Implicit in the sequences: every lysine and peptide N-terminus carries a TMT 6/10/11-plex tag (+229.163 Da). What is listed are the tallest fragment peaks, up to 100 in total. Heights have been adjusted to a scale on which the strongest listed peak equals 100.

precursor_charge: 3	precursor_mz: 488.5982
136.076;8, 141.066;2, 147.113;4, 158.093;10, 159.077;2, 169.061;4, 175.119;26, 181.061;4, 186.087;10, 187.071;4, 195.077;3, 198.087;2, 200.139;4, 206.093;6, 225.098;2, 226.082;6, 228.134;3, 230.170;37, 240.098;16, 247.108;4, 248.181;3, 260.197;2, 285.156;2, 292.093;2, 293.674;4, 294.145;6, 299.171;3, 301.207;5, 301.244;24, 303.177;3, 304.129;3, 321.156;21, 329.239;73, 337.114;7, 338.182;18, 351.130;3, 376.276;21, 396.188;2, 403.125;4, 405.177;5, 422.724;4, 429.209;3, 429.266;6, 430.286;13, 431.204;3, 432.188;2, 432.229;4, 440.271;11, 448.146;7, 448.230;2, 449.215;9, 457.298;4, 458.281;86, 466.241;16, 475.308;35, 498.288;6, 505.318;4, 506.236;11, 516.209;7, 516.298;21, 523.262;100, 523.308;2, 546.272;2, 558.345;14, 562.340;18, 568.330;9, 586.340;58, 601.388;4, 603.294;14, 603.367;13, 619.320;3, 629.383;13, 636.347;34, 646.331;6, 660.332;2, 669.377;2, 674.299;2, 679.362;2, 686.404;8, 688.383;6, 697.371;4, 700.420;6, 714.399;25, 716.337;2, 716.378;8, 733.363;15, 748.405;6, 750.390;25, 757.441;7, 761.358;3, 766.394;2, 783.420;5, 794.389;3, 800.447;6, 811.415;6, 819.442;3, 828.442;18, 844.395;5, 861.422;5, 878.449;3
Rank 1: VEQQNLGQYR - 99%
Modified residues: only the fixed ones | Calculated monoisotopic mass: 1462.7731 Da | Matched intensity: 66% | Organism: Drosophila melanogaster | Residues whose order the peaks leave open: none
Assignments: 136.076 (Imm-Y) | 158.093 (y1-NH3) | 175.119 (y1) | 186.087 (int. GQ) | 200.139 (int. NL-CO) | 228.134 (int. NL) | 230.170 (tag ion) | 285.156 (int. NLG) | 299.171 (int. LGQ) | 301.244 (a1) | 321.156 (y2-NH3) | 329.239 (b1) | 338.182 (y2) | 430.286 (a2) | 440.271 (b2-H2O) | 448.230 (y3-H2O) | 449.215 (y3-NH3) | 458.281 (b2) | 466.241 (y3) | 506.236 (y4-NH3) | 523.262 (y4) | 558.345 (a3) | 568.330 (b3-H2O) | 586.340 (b3) | 619.320 (y5-NH3) | 636.347 (y5) | 686.404 (a4) | 697.371 (b4-NH3) | 714.399 (b4) | 733.363 (y6-NH3) | 750.390 (y6) | 800.447 (a5) | 811.415 (b5-NH3) | 828.442 (b5) | 861.422 (y7-NH3) | 878.449 (y7)

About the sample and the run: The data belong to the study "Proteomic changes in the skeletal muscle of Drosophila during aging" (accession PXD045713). Sample source (organism): Drosophila melanogaster. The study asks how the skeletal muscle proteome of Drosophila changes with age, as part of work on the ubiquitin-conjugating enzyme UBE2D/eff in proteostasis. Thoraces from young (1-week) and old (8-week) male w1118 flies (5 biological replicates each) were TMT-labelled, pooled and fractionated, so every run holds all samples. Recorded for this sample: run type: fraction series; strain: w1118; material: thorax (skeletal muscle), male; mixed conditions: age 1 week and 8 weeks; fraction: 9. Proteins were proteolysed with trypsin. Instrument: Orbitrap Fusion (fragmentation by HCD).